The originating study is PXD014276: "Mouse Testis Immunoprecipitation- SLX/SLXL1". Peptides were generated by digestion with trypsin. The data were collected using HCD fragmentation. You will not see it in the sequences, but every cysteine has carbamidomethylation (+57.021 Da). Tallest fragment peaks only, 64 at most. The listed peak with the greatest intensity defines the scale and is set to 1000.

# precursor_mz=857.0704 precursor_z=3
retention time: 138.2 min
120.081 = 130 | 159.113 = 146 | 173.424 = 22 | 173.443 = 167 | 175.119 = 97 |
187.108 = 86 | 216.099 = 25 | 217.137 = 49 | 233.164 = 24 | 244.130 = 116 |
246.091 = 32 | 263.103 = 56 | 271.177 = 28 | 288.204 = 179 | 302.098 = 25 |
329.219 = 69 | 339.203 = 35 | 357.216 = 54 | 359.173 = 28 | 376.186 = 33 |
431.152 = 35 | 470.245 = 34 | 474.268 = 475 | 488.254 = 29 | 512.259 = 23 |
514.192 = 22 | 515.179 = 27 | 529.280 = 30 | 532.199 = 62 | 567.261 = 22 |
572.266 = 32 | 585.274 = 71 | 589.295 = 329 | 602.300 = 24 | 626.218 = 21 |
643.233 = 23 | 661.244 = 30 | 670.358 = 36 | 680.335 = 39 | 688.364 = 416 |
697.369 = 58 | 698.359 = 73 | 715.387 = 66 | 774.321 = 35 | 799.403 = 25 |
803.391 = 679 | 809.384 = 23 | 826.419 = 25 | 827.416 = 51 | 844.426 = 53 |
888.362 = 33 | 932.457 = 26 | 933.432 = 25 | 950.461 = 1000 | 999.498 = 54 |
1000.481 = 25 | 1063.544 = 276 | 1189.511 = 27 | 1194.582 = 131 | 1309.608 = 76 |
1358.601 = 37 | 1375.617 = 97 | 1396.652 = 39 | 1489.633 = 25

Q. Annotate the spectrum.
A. 175.12: y1 +R | 288.20: y2 +L | 474.27: y4 +GE | 589.30: y5 +D | 688.36: y6 +V | 803.39: y7 +D | 950.46: y8 +F | 1063.54: y9 +L | 1194.58: y10 +M | 1309.61: y11 +D | 1396.65: y12 +S | 187.11: b2 +SV | 244.13: b3 +G | 357.22: b4 +L | 488.25: b5 +M | 602.30: b6 +N | 715.39: b7 +L | 844.43: b8 +E | 1375.62: b13 | 271.18: y2-NH3 | 572.27: y5-NH3 | 670.36: y6-H2O | 932.46: y8-H2O | 933.43: y8-NH3 | 339.20: b4-H2O | 470.25: b5-H2O | 585.27: b6-NH3 | 697.37: b7-H2O | 698.36: b7-NH3 | 826.42: b8-H2O | 1358.60: b13-NH3 | 1489.63: b14-NH3 | 159.11: a2 | 329.22: a4 | 216.10: TN internal | 246.09: MN internal | 263.10: FD internal | 302.10: DGE internal | 359.17: LMN internal | 376.19: LFD internal | 431.15: NNSD internal | 120.08: imm. F

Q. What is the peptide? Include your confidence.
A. {"SVGLMNLETNNSDMLFDVDGELR": "99%"}

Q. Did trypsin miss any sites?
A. Zero missed sites.